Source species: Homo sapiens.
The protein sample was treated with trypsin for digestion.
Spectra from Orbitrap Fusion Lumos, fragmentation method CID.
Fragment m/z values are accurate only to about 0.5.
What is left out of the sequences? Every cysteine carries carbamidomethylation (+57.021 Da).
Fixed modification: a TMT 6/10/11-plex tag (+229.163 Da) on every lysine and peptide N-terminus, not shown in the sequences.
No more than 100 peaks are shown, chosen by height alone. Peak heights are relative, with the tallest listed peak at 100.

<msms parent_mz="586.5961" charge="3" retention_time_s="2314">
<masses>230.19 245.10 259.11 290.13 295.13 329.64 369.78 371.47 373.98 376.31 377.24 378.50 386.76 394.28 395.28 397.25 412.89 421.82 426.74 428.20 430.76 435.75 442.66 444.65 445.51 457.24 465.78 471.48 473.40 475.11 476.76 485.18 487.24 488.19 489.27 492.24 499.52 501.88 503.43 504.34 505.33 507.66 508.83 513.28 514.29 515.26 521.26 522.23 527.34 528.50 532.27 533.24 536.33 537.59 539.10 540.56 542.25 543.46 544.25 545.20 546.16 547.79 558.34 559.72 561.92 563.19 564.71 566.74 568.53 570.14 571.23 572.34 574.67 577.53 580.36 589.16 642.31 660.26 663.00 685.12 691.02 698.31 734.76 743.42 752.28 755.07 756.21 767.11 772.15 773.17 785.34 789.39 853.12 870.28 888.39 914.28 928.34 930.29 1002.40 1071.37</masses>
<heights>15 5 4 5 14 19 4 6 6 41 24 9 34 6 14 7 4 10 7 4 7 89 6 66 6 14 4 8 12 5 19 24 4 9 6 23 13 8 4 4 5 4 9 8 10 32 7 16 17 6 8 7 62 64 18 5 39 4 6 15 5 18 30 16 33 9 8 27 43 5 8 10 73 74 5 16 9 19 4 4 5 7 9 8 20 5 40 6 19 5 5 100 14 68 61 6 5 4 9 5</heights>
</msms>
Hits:
1) TLTDEVNS(+79.97)PDSDR - 0.99
Elemental formula: C65[13C]4H114N18[15N]O32P | Calculated monoisotopic mass: 1756.7719 Da | Mass error: -3.1 ppm | Matched intensity: 45% | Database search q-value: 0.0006 | Taxon: Homo sapiens | Observed mass: 1756.766 Da
Ions assigned: y2 at 290.13, y5++ at 295.13, y6-H3PO4++ at 329.64, y6++ at 378.50, y7-H3PO4++ at 386.76, y7++ at 435.75, b6++ at 444.65, y8++ at 485.18, y4 at 492.24, b7++ at 501.88, b3-H2O at 527.34, b3-H2O iso1 at 528.50, b8-H3PO4++ at 536.33, b3 at 545.20, b3 iso1 at 546.16, y10-H3PO4++ at 558.34, y5-H2O at 571.23, y5 at 589.16, b10-H3PO4++ or b4-H2O at 642.31, b4 at 660.26, b11++ at 734.76, b12-H3PO4++ at 743.42, y6 at 756.21, b5 at 789.39, y7 at 870.28, b6 at 888.39, b7 at 1002.40